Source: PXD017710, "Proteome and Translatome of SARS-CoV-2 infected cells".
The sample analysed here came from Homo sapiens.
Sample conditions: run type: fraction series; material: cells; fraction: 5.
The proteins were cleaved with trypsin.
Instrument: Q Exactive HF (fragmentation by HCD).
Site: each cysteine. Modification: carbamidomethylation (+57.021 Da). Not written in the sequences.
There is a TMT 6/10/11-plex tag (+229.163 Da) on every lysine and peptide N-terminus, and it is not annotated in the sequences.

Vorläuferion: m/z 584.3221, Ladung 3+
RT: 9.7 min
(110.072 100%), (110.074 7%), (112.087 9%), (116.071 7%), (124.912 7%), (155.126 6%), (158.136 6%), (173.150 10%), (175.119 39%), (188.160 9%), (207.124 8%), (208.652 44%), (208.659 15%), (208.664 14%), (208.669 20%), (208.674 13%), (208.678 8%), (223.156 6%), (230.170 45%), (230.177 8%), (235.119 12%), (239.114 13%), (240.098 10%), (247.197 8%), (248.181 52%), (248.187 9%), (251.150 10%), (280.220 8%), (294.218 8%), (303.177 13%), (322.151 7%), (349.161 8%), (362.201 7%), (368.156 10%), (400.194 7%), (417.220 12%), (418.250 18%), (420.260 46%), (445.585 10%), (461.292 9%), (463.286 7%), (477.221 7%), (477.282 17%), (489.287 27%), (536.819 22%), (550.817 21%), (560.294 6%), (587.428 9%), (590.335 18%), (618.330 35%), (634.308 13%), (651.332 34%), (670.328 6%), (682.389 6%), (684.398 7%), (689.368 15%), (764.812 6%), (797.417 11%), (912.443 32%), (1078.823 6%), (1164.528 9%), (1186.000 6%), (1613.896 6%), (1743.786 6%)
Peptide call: KHDNFPHNQR, 99%
Mods: only the fixed ones
Elemental formula: C71[13C]8H121N23[15N]2O20
Monoisotopic mass: 1749.9429 Da
Error: +0.9 ppm
Bond coverage: 7 of 9
Protein: Translin-associated protein X (TSNAX, Q99598)
Protein positions: 14-23
Protein's organism: Homo sapiens
Measured neutral mass: 1749.944 Da
Interpreted peaks: 175.12 y_1 | 303.18 y_2 | 417.22 y_3 | 651.33 y_5 | 912.44 y_7 | 1164.53 y_9 | 587.43 b_1 | 294.22 b_1++ | 420.26 b_3++ | 477.28 b_4++ | 550.82 b_5++ | 400.19 y_3-NH3 | 634.31 y_5-NH3 | 590.34 b_6-H2O++ | 349.16 int(PHN) | 477.22 int(PHNQ) | 110.07 imm(H) | 112.09 imm(R-NH3) | 230.17 tag ion